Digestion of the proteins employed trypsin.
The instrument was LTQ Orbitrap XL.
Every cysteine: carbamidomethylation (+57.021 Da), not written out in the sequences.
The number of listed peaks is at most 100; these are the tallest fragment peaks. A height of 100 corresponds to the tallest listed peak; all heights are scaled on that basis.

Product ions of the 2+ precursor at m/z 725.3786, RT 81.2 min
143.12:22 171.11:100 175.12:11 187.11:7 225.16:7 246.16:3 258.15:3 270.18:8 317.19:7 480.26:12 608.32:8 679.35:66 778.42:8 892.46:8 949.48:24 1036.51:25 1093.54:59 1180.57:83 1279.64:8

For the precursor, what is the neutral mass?
With 1.00728 as the proton mass, (m/z − 1.00728) × 2 = 1448.743 Da.

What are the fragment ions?
m/z 175.12: y1
m/z 246.16: y2
m/z 317.19: y3
m/z 480.26: y4
m/z 608.32: y5
m/z 679.35: y6
m/z 778.42: y7
m/z 892.46: y8
m/z 949.48: y9
m/z 1036.51: y10
m/z 1093.54: y11
m/z 1180.57: y12
m/z 1279.64: y13
m/z 171.11: b2
m/z 270.18: b3
m/z 143.12: a2
m/z 187.11: int. VS
m/z 258.15: int. AVS

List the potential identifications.
VAVSGSGNVAQYAAR
ID confidence: high